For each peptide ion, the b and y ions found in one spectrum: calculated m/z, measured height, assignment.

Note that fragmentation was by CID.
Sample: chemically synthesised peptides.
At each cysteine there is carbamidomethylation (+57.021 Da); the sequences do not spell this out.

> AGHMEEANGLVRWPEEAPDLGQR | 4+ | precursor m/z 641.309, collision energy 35
  199.0863 : 1 <b4 2+>
  237.1452 : 1 <y4 2+>
  266.1248 : 1 <b3>
  303.1775 : 1 <y2>
  328.1288 : 1 <b6 2+>
  343.1850 : 38 <y6 2+>
  360.1990 : 8 <y3>
  378.7036 : 8 <y7 2+>
  397.1653 : 2 <b4>
  420.6689 : 3 <b8 2+>
  422.5400 : 1 <b12 3+>
  443.2249 : 2 <y8 2+>
  449.1796 : 3 <b9 2+>
  473.2831 : 10 <y4>
  484.5665 : 2 <b13 3+>
  485.2443 : 3 <y12 3+>
  505.7216 : 10 <b10 2+>
  516.9174 : 1 <b14 3+>
  526.2078 : 4 <b5>
  555.2559 : 8 <b11 2+>
  555.9617 : 14 <y14 3+>
  556.2725 : 14 <y10 2+>
  559.9316 : 4 <b15 3+>
  574.9689 : 12 <y15 3+>
  588.3100 : 10 <y5>
  612.9832 : 100 <y16 3+>
  626.6248 : 17 <b17 3+>
  633.3064 : 52 <b12 2+>
  649.3122 : 1 <y11 2+>
  655.2504 : 2 <b6>
  679.6765 : 1 <y18 3+>
  685.3628 : 39 <y6>
  697.3181 : 2 <b19 3+>
  722.6907 : 1 <y19 3+>
  726.2875 : 9 <b7>
  726.3461 : 9 <b13 2+>
  727.3628 : 12 <y12 2+>
  754.0199 : 4 <b21 3+>
  756.3999 : 7 <y7>
  766.3708 : 4 <y20 3+>
  776.8970 : 29 <y13 2+>
  796.7061 : 3 <b22 3+>
  831.0643 : 4 <y22 3+>
  833.4390 : 4 <y14 2+>
  839.3937 : 8 <b15 2+>
  840.3305 : 10 <b8>
  861.9497 : 12 <y15 2+>
  885.4424 : 4 <y8>
  897.3519 : 8 <b9>
  903.9150 : 26 <b16 2+>
  939.4336 : 40 <b17 2+>
  954.4897 : 1 <y17 2+>
  1010.4360 : 1 <b10>
  1014.4850 : 1 <y9>
  1045.4734 : 2 <b19 2+>
  1083.5323 : 1 <y19 2+>
  1109.5044 : 1 <b11>
  1111.5378 : 1 <y10>
  1217.5820 : 1 <y21 2+>
  1453.7183 : 1 <y12>

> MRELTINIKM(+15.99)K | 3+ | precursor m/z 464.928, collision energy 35
  147.1128 : 7 <y1>
  209.0994 : 2 <b3 2+>
  265.6414 : 1 <b4 2+>
  268.1673 : 9 <y4 2+>
  288.1489 : 6 <b2>
  294.1482 : 19 <y2>
  316.1653 : 12 <b5 2+>
  325.1887 : 23 <y5 2+>
  372.7073 : 8 <b6 2+>
  381.7307 : 12 <y6 2+>
  417.1915 : 7 <b3>
  422.2432 : 37 <y3>
  429.7287 : 15 <b7 2+>
  432.2546 : 14 <y7 2+>
  486.2708 : 4 <b8 2+>
  488.7966 : 14 <y8 2+>
  530.2755 : 24 <b4>
  535.3272 : 29 <y4>
  553.3179 : 21 <y9 2+>
  623.8359 : 6 <b10 2+>
  631.3232 : 100 <b5>
  631.3685 : 100 <y10 2+>
  649.3702 : 69 <y5>
  744.4073 : 42 <b6>
  762.4542 : 6 <y6>
  858.4502 : 20 <b7>
  863.5019 : 1 <y7>
  971.5342 : 6 <b8>
  1099.6293 : 2 <b9>
  1105.6285 : 1 <y9>

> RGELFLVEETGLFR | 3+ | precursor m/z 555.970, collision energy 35
  161.5973 : 1 <y2 2+>
  172.0899 : 1 <b3 2+>
  175.1190 : 5 <y1>
  214.1299 : 1 <b2>
  218.1394 : 1 <y3 2+>
  228.6319 : 1 <b4 2+>
  246.6501 : 1 <y4 2+>
  297.1739 : 3 <y5 2+>
  302.1661 : 1 <b5 2+>
  322.1874 : 49 <y2>
  343.1725 : 1 <b3>
  358.7081 : 18 <b6 2+>
  361.6952 : 5 <y6 2+>
  408.2423 : 62 <b7 2+>
  426.2165 : 19 <y7 2+>
  435.2714 : 23 <y3>
  456.2565 : 5 <b4>
  472.7636 : 36 <b8 2+>
  475.7507 : 19 <y8 2+>
  492.2929 : 100 <y4>
  532.2928 : 7 <y9 2+>
  537.2849 : 88 <b9 2+>
  587.8088 : 92 <b10 2+>
  593.3406 : 47 <y5>
  603.3250 : 23 <b5>
  605.8270 : 1 <y10 2+>
  616.3195 : 20 <b11 2+>
  662.3690 : 1 <y11 2+>
  672.8615 : 75 <b12 2+>
  716.4090 : 85 <b6>
  722.3832 : 31 <y6>
  726.8903 : 5 <y12 2+>
  746.3958 : 35 <b13 2+>
  755.4010 : 1 <y13 2+>
  815.4774 : 48 <b7>
  851.4258 : 34 <y7>
  944.5200 : 13 <b8>
  950.4942 : 4 <y8>
  1063.5782 : 1 <y9>
  1073.5626 : 5 <b9>
  1231.6317 : 2 <b11>

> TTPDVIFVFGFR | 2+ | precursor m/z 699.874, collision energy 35
  203.1026 : 4 <b2>
  300.1554 : 1 <b3>
  322.1874 : 13 <y2>
  379.2088 : 40 <y3>
  415.1823 : 3 <b4>
  443.2527 : 1 <y7 2+>
  492.7869 : 1 <y8 2+>
  514.2507 : 22 <b5>
  526.2772 : 65 <y4>
  550.3004 : 1 <y9 2+>
  625.3456 : 38 <y5>
  627.3348 : 23 <b6>
  649.3506 : 4 <y11 2+>
  772.4141 : 100 <y6>
  774.4033 : 12 <b7>
  873.4716 : 21 <b8>
  885.4981 : 85 <y7>
  984.5665 : 19 <y8>
  1020.5400 : 18 <b9>
  1077.5615 : 11 <b10>
  1099.5935 : 6 <y9>
  1196.6462 : 95 <y10>
  1224.6299 : 6 <b11>
  1297.6940 : 1 <y11>

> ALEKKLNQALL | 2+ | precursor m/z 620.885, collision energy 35
  185.1284 : 9 <b2>
  245.1860 : 6 <y2>
  314.1711 : 20 <b3>
  316.2231 : 1 <y3>
  342.2262 : 1 <b6 2+>
  399.2476 : 5 <b7 2+>
  442.2660 : 5 <b4>
  444.2816 : 4 <y4>
  463.2769 : 16 <b8 2+>
  464.3029 : 13 <y8 2+>
  498.7955 : 13 <b9 2+>
  528.8242 : 23 <y9 2+>
  555.3375 : 100 <b10 2+>
  558.3246 : 7 <y5>
  570.3610 : 13 <b5>
  585.3663 : 6 <y10 2+>
  671.4086 : 3 <y6>
  683.4450 : 31 <b6>
  797.4880 : 20 <b7>
  799.5036 : 17 <y7>
  925.5466 : 51 <b8>
  927.5986 : 17 <y8>
  996.5837 : 12 <b9>
  1056.6411 : 9 <y9>
  1109.6677 : 1 <b10>

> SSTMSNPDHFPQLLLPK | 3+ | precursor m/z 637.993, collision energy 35
  244.1656 : 3 <y2>
  276.1190 : 3 <b3>
  292.2125 : 1 <y5 2+>
  356.2418 : 1 <y6 2+>
  357.2496 : 4 <y3>
  404.7682 : 5 <y7 2+>
  407.1595 : 3 <b4>
  470.3337 : 2 <y4>
  478.3024 : 2 <y8 2+>
  479.1902 : 2 <b9 2+>
  494.1915 : 2 <b5>
  546.8318 : 4 <y9 2+>
  583.4178 : 3 <y5>
  601.2507 : 3 <b11 2+>
  604.3453 : 2 <y10 2+>
  608.2344 : 4 <b6>
  652.8717 : 33 <y11 2+>
  665.2800 : 1 <b12 2+>
  705.2872 : 1 <b7>
  709.8932 : 22 <y12 2+>
  711.4763 : 4 <y6>
  721.8221 : 2 <b13 2+>
  753.4092 : 86 <y13 2+>
  778.3641 : 6 <b14 2+>
  808.5291 : 11 <y7>
  818.9294 : 58 <y14 2+>
  820.3141 : 12 <b8>
  834.9061 : 14 <b15 2+>
  869.4532 : 100 <y15 2+>
  883.4326 : 1 <b16 2+>
  912.9693 : 4 <y16 2+>
  955.5975 : 1 <y8>
  957.3730 : 1 <b9>
  1092.6564 : 1 <y9>
  1104.4415 : 2 <b10>

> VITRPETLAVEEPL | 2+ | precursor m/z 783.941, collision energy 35
  229.1547 : 21 <y2>
  314.2074 : 1 <b3>
  358.1973 : 9 <y3>
  399.2294 : 1 <b7 2+>
  470.3085 : 5 <b4>
  487.2399 : 10 <y4>
  491.2900 : 3 <b9 2+>
  540.8242 : 8 <b10 2+>
  567.3613 : 1 <b5>
  586.3083 : 10 <y5>
  605.3455 : 13 <b11 2+>
  627.3405 : 1 <y11 2+>
  657.3454 : 7 <y6>
  669.8668 : 41 <b12 2+>
  677.8643 : 5 <y12 2+>
  696.4039 : 2 <b6>
  718.3932 : 10 <b13 2+>
  734.4063 : 1 <y13 2+>
  770.4294 : 2 <y7>
  797.4516 : 2 <b7>
  871.4771 : 2 <y8>
  910.5356 : 13 <b8>
  981.5728 : 25 <b9>
  1000.5197 : 1 <y9>
  1080.6411 : 51 <b10>
  1097.5725 : 3 <y10>
  1209.6837 : 27 <b11>
  1253.6736 : 1 <y11>
  1338.7263 : 100 <b12>
  1354.7213 : 1 <y12>
  1435.7792 : 1 <b13>

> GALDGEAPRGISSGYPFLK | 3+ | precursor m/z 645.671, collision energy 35
  204.1363 : 1 <y3 2+>
  242.1499 : 5 <b3>
  252.6627 : 1 <y4 2+>
  260.1969 : 1 <y2>
  334.1943 : 1 <y5 2+>
  357.1768 : 8 <b4>
  362.7050 : 1 <y6 2+>
  406.2211 : 1 <y7 2+>
  407.2653 : 1 <y3>
  414.1983 : 2 <b5>
  434.2196 : 1 <b9 2+>
  449.7371 : 3 <y8 2+>
  462.7303 : 1 <b10 2+>
  504.3181 : 4 <y4>
  506.2791 : 1 <y9 2+>
  519.2723 : 9 <b11 2+>
  534.7899 : 1 <y10 2+>
  543.2409 : 6 <b6>
  562.7884 : 3 <b12 2+>
  606.3044 : 5 <b13 2+>
  612.8404 : 3 <y11 2+>
  614.2780 : 10 <b7>
  634.8151 : 3 <b14 2+>
  661.3668 : 22 <y12 2+>
  667.3813 : 2 <y5>
  696.8853 : 45 <y13 2+>
  711.3308 : 1 <b8>
  716.3468 : 4 <b15 2+>
  724.4028 : 6 <y6>
  761.4066 : 17 <y14 2+>
  764.8732 : 1 <b16 2+>
  789.9174 : 74 <y15 2+>
  811.4349 : 6 <y7>
  838.4073 : 9 <b17 2+>
  847.4308 : 100 <y16 2+>
  867.4319 : 1 <b9>
  894.9494 : 11 <b18 2+>
  898.4669 : 14 <y8>
  903.9729 : 22 <y17 2+>
  924.4534 : 1 <b10>
  939.4915 : 1 <y18 2+>
  1011.5510 : 1 <y9>
  1037.5375 : 1 <b11>
  1068.5724 : 1 <y10>
  1124.5695 : 1 <b12>
  1268.6229 : 1 <b14>
  1321.7263 : 1 <y12>
  1521.8060 : 1 <y14>

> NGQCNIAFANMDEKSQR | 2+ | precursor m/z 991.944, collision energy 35
  300.1302 : 3 <b3>
  303.1775 : 1 <y2>
  390.2096 : 19 <y3>
  460.1609 : 1 <b4>
  504.2324 : 4 <y8 2+>
  518.3045 : 15 <y4>
  574.2038 : 6 <b5>
  613.2852 : 4 <y10 2+>
  647.3471 : 61 <y5>
  648.8037 : 10 <y11 2+>
  687.2879 : 71 <b6>
  705.3457 : 7 <y12 2+>
  758.3250 : 7 <b7>
  762.3672 : 26 <y13 2+>
  762.3741 : 26 <y6>
  842.3825 : 28 <y14 2+>
  893.4146 : 21 <y7>
  904.8882 : 3 <b16 2+>
  905.3934 : 13 <b8>
  906.4118 : 17 <y15 2+>
  934.9225 : 26 <y16 2+>
  1007.4575 : 40 <y8>
  1078.4946 : 62 <y9>
  1090.4735 : 3 <b10>
  1221.5139 : 5 <b11>
  1225.5630 : 62 <y10>
  1296.6001 : 100 <y11>
  1336.5409 : 13 <b12>
  1409.6842 : 13 <y12>
  1465.5835 : 4 <b13>
  1523.7271 : 12 <y13>
  1593.6785 : 5 <b14>
  1680.7104 : 4 <b15>
  1683.7577 : 4 <y14>
  1808.7690 : 4 <b16>

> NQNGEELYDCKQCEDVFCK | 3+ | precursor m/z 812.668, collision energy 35
  243.1088 : 15 <b2>
  277.1438 : 1 <y4 2+>
  307.1435 : 9 <y2>
  334.6573 : 1 <y5 2+>
  357.1517 : 8 <b3>
  399.1786 : 3 <y6 2+>
  414.1732 : 10 <b4>
  454.2119 : 19 <y3>
  479.1939 : 5 <y7 2+>
  543.2158 : 12 <b5>
  543.2231 : 12 <y8 2+>
  553.2803 : 27 <y4>
  607.2706 : 16 <y9 2+>
  668.3073 : 21 <y5>
  672.2584 : 10 <b6>
  676.2828 : 16 <b11 2+>
  687.2859 : 93 <y10 2+>
  740.3121 : 17 <b12 2+>
  744.7994 : 100 <y11 2+>
  785.3424 : 59 <b7>
  797.3498 : 35 <y6>
  820.3274 : 4 <b13 2+>
  948.4058 : 57 <b8>
  957.3805 : 29 <y7>
  991.8964 : 7 <b16 2+>
  1011.9157 : 17 <y15 2+>
  1063.4327 : 17 <b9>
  1065.4305 : 7 <b17 2+>
  1085.4391 : 11 <y8>
  1145.4459 : 7 <b18 2+>
  1161.4772 : 1 <y18 2+>
  1213.5341 : 4 <y9>
  1223.4634 : 3 <b10>
  1351.5583 : 4 <b11>
  1373.5647 : 6 <y10>
  1488.5916 : 1 <y11>

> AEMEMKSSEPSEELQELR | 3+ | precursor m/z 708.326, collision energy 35
  201.0870 : 1 <b2>
  209.1264 : 1 <y3 2+>
  288.2030 : 11 <y2>
  329.6978 : 1 <y5 2+>
  332.1275 : 2 <b3>
  360.6564 : 1 <b6 2+>
  394.2191 : 1 <y6 2+>
  417.2456 : 16 <y3>
  447.6884 : 1 <b8 2+>
  458.7404 : 1 <y7 2+>
  461.1701 : 3 <b4>
  502.2564 : 1 <y8 2+>
  512.2097 : 4 <b9 2+>
  545.3042 : 31 <y4>
  550.7828 : 100 <y9 2+>
  560.7361 : 3 <b10 2+>
  592.2106 : 5 <b5>
  604.2521 : 4 <b11 2+>
  615.3041 : 5 <y10 2+>
  658.3882 : 20 <y5>
  668.7734 : 6 <b12 2+>
  702.3361 : 1 <y12 2+>
  720.3055 : 4 <b6>
  733.2947 : 17 <b13 2+>
  766.3835 : 4 <y13 2+>
  787.4308 : 18 <y6>
  789.8367 : 15 <b14 2+>
  807.3375 : 3 <b7>
  831.9038 : 11 <y14 2+>
  853.8660 : 15 <b15 2+>
  894.3696 : 7 <b8>
  916.4734 : 8 <y7>
  918.3873 : 16 <b16 2+>
  961.9453 : 58 <y16 2+>
  974.9294 : 17 <b17 2+>
  1003.5055 : 3 <y8>
  1023.4122 : 52 <b9>
  1026.4667 : 1 <y17 2+>
  1100.5582 : 14 <y9>
  1207.4969 : 1 <b11>
  1229.6008 : 1 <y10>
  1336.5396 : 1 <b12>
  1465.5822 : 1 <b13>
  1578.6663 : 1 <b14>

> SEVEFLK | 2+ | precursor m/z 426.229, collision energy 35
  147.1128 : 2 <y1>
  217.0819 : 39 <b2>
  260.1969 : 1 <y2>
  316.1503 : 5 <b3>
  318.1918 : 1 <y5 2+>
  382.7131 : 1 <y6 2+>
  407.2653 : 4 <y3>
  445.1929 : 2 <b4>
  536.3079 : 17 <y4>
  592.2613 : 1 <b5>
  635.3763 : 100 <y5>
  705.3454 : 3 <b6>
  764.4189 : 1 <y6>

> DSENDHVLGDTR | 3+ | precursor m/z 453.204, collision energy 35
  175.1190 : 15 <y1>
  196.1004 : 1 <y3 2+>
  203.0663 : 17 <b2>
  224.6112 : 4 <y4 2+>
  276.1666 : 100 <y2>
  281.1532 : 6 <y5 2+>
  330.6874 : 3 <y6 2+>
  332.1089 : 2 <b3>
  349.6224 : 1 <b6 2+>
  391.1936 : 9 <y3>
  399.1566 : 15 <b7 2+>
  399.2169 : 15 <y7 2+>
  448.2150 : 24 <y4>
  456.7303 : 1 <y8 2+>
  484.2094 : 4 <b9 2+>
  513.7518 : 65 <y9 2+>
  541.7229 : 29 <b10 2+>
  561.1787 : 20 <b5>
  561.2991 : 20 <y5>
  578.2731 : 90 <y10 2+>
  592.2467 : 1 <b11 2+>
  621.7891 : 7 <y11 2+>
  660.3675 : 2 <y6>
  698.2376 : 4 <b6>
  797.3060 : 5 <b7>
  797.4265 : 5 <y7>
  910.3901 : 1 <b8>
  967.4116 : 1 <b9>

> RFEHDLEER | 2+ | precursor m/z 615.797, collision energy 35
  175.1190 : 5 <y1>
  304.1616 : 65 <y2>
  304.1768 : 65 <b2>
  343.1562 : 4 <b5 2+>
  399.6907 : 4 <y6 2+>
  399.6983 : 4 <b6 2+>
  433.2041 : 20 <y3>
  433.2194 : 20 <b3>
  464.2120 : 6 <y7 2+>
  464.2196 : 6 <b7 2+>
  528.7409 : 11 <b8 2+>
  537.7462 : 2 <y8 2+>
  546.2882 : 96 <y4>
  570.2783 : 10 <b4>
  661.3151 : 8 <y5>
  685.3052 : 100 <b5>
  798.3741 : 31 <y6>
  798.3893 : 31 <b6>
  927.4166 : 86 <y7>
  927.4319 : 86 <b7>
  1056.4745 : 24 <b8>
  1074.4851 : 14 <y8>